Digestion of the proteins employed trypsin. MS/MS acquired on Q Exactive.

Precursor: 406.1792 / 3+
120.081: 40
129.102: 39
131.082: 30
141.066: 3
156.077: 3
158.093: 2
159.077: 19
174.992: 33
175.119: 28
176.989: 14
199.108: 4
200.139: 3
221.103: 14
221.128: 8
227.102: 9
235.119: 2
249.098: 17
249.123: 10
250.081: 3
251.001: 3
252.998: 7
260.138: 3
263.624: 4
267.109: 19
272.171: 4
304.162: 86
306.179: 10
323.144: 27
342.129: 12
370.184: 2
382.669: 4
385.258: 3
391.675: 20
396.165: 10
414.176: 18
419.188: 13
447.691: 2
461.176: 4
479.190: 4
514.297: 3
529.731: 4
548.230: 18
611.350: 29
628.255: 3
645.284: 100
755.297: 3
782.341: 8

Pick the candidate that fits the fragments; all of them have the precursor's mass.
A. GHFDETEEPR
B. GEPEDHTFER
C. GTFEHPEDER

C
Series b and y, matched ions: 2 for A, 2 for B and 10 for C.

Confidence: almost certain
What each peak is: 120.08: F immonium | 131.08: a2 | 141.07: b2-H2O | 158.09: y1-NH3 | 159.08: b2 | 175.12: y1 | 199.11: int PE-CO | 221.13: int TF-CO | 227.10: int PE | 235.12: int HP | 249.10: int EH-H2O | 249.12: int TF | 267.11: int EH | 304.16: y2 | 323.14: y5++ | 342.13: int PED | 382.67: y6-H2O++ | 391.68: y6++ | 396.17: int FEH-H2O | 414.18: int FEH | 419.19: y3 | 479.19: int HPED | 529.73: y8++ | 548.23: y4 | 628.26: y5-NH3 | 645.28: y5 | 782.34: y6